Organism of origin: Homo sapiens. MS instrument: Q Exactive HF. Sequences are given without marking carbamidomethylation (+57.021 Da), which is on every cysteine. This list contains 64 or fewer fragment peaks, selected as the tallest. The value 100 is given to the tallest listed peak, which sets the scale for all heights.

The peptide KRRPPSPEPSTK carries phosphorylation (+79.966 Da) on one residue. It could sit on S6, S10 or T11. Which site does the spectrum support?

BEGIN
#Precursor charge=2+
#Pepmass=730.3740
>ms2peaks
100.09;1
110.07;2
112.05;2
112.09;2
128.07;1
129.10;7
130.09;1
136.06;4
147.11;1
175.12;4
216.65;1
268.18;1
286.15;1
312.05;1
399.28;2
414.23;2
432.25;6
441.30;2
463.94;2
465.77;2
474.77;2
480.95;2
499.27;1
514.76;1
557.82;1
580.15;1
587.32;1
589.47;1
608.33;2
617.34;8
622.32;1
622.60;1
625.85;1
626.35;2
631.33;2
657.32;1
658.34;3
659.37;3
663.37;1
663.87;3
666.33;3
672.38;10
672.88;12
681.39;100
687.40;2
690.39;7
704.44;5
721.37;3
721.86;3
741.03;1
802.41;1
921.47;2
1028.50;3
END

KRRPPS[Phospho]PEPSTK, modified at S6. y4 at 432.25, y6 at 658.34 and b8 at 1028.50 will fit S6 but will not fit S10. Evidence: y4 at 432.25, y6 at 658.34 and b8 at 1028.50. Fits S6. Does not fit T11.

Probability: 99%
Assigned peaks:
immonium R-17: 112.09
y1-18: 129.10
y1-17: 130.09
y1: 147.11
b2-17: 268.18
y4-18: 414.23
y4: 432.25
b3: 441.30
b8-98^2: 465.77
b8^2: 514.76
b10-98^2: 557.82
b11-98^2: 608.33
y11-98^2: 617.34
b11^2: 657.32
y6: 658.34
y11^2: 666.33
parent-98^2: 681.39
b6-98: 704.44
parent-18^2: 721.37
parent-17^2: 721.86
b6: 802.41
y9-98: 921.47
b8: 1028.50